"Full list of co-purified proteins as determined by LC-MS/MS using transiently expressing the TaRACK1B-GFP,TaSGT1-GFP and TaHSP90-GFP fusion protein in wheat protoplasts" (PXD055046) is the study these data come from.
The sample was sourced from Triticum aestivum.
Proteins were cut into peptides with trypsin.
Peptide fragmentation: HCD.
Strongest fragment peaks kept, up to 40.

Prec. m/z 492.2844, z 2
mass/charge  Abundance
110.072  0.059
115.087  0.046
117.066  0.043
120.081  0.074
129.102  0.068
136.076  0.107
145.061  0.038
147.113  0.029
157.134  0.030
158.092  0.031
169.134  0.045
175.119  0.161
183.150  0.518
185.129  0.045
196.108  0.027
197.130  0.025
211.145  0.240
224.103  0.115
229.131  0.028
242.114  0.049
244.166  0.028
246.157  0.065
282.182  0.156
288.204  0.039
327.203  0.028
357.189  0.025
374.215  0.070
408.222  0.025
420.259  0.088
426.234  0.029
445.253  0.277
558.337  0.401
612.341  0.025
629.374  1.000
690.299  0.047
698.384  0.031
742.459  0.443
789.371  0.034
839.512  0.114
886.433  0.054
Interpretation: GSPLALAQAR
Posterior probability: 99%
Theoretical neutral mass: 982.5560 Da | Precursor mass error: -1.8 ppm | Intensity explained: 84%
What each peak is: a2 = 117.066 | b2 = 145.061 | int(LA-CO) = 157.134 | y1-NH3 = 158.092 | y1 = 175.119 | int(PL-CO) = 183.150 | int(LA) = 185.129 | int(PL) = 211.145 | b3-H2O = 224.103 | y2-NH3 = 229.131 | b3 = 242.114 | y2 = 246.157 | int(PLA) = 282.182 | y3-NH3 = 357.189 | y3 = 374.215 | b5-H2O = 408.222 | y8++ = 420.259 | b5 = 426.234 | y4 = 445.253 | y5 = 558.337 | y6 = 629.374 | y7 = 742.459 | y8 = 839.512